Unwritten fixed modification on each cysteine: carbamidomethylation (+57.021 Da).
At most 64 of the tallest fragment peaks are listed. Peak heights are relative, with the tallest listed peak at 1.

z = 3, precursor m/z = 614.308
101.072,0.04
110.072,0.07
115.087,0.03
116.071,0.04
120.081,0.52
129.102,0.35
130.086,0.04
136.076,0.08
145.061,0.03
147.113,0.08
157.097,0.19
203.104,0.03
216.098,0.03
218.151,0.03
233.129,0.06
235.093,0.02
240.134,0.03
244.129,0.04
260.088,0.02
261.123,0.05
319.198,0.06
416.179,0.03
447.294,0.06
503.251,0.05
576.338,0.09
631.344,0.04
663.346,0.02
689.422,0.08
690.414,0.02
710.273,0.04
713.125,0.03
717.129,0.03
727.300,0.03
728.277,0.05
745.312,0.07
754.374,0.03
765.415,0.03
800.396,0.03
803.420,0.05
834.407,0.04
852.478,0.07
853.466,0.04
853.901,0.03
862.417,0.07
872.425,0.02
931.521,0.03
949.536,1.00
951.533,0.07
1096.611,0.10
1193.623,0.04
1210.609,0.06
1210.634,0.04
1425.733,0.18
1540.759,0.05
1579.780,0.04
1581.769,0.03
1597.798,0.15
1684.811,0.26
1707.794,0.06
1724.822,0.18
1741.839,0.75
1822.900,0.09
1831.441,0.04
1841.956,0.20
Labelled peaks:
y1 +K 147.113
y2 +A 218.151
y3 +T 319.198
y4 +K 447.294
y5 +E 576.338
y6 +L 689.422
y7 +Y 852.478
y8 +P 949.536
y9 +F 1096.611
y10 +N 1210.634
y12 +TN 1425.733
y13 +D 1540.759
y14 +G 1597.798
y15 +S 1684.811
y16 +G 1741.839
b2 +VG 157.097
b3 +S 244.129
b5 +GD 416.179
b8 +TNN 745.312
y1-NH3 130.086
y8-H2O 931.521
y10-NH3 1193.623
y14-H2O 1579.780
y15-NH3++ 834.407
y16-NH3 1724.822
y16-H2O++ 862.417
b8-H2O 727.300
b8-NH3 728.277
a2 129.102
internal GS 145.061
internal TN 216.098
internal PY-CO 233.129
internal SGD 260.088
internal PY 261.123
internal PYLE 503.251
internal PYLEK 631.344
immonium F 120.081
immonium Y 136.076
Proposed sequence: VGSGDTNNFPYLEKTAK
Estimated confidence: confident, 99%
Lower-ranked matches: nothing close
Modifications: none
Formula: C81H125N21O28
Protein match: N-acetylneuraminate-9-phosphate synthase (Nans, Q99J77)
Species: Mus musculus
Residues whose order the peaks leave open: T6-N7

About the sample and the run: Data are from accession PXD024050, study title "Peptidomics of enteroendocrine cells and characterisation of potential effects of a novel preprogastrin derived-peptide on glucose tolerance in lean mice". Species of origin: Mus musculus. Peptides were generated by digestion with trypsin. The measurements were made on Q Exactive.